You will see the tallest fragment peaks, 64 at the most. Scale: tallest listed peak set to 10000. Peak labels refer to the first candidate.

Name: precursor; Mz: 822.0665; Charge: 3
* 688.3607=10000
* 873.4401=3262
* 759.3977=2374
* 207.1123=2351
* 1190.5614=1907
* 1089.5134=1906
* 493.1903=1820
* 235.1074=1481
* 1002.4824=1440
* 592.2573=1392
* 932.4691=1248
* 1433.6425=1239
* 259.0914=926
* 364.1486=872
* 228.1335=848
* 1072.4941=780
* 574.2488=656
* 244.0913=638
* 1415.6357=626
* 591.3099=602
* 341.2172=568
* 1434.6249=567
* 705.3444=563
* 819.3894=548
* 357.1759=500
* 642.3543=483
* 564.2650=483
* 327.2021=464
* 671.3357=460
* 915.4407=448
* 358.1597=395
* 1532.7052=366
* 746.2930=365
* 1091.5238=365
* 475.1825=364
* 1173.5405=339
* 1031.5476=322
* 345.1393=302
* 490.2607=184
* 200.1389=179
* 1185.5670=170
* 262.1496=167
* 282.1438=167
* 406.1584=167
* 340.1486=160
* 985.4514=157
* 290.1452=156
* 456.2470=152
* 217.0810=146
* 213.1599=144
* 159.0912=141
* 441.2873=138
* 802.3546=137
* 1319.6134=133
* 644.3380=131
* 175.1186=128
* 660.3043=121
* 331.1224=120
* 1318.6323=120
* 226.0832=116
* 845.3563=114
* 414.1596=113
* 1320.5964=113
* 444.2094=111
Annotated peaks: y1 = 175.1186; y2 = 290.1452; y4 = 490.2607; y5 = 591.3099; y6 = 688.3607; y7 = 759.3977; y8 = 873.4401; y9 = 1002.4824; y10 = 1089.5134; y11 = 1190.5614; y13 = 1433.6425; y14 = 1532.7052; b2 = 235.1074; b3 = 364.1486; b4 = 493.1903; b5 = 592.2573; b6 = 705.3444; b7 = 819.3894; b8 = 932.4691; b9 = 1031.5476; y6-NH3 = 671.3357; y9-NH3 = 985.4514; y10-NH3 = 1072.4941; y11-NH3 = 1173.5405; y13-H2O = 1415.6357; b4-H2O = 475.1825; b5-H2O = 574.2488; b7-NH3 = 802.3546; b8-NH3 = 915.4407; a2 = 207.1123; a5 = 564.2650; internal-IN-CO = 200.1389; internal-VI = 213.1599; internal-SE = 217.0810; internal-IN = 228.1335; internal-DQ = 244.0913; internal-EE = 259.0914; internal-VIN = 327.2021; internal-SEN = 331.1224; internal-EEV-H2O = 340.1486; internal-INL = 341.2172; internal-DQT = 345.1393; internal-EEV = 358.1597; internal-FEE = 406.1584; internal-VDQT = 444.2094; internal-EVIN = 456.2470
Sequence: SFEEVINLVDQTSENAPTTVS(fo)R (prob. 55%) or SFEEVINLVDQTSENAPTT(fo)VSR (prob. 30%) or something unlisted (prob. 15%)
Positional isomers that this scan does not fully resolve.
Source protein: Serine/threonine-protein kinase/endoribonuclease IRE1 (ERN1, O75460)
Position in protein: 399-420

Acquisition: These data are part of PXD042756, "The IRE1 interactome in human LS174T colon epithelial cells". The sample comes from Homo sapiens. The sample: strain: LS174T; material: colon epithelial cell line. Digest: trypsin. The mass spectrometer was Q Exactive. Charge deconvolution was applied to those fragments whose charge was readable.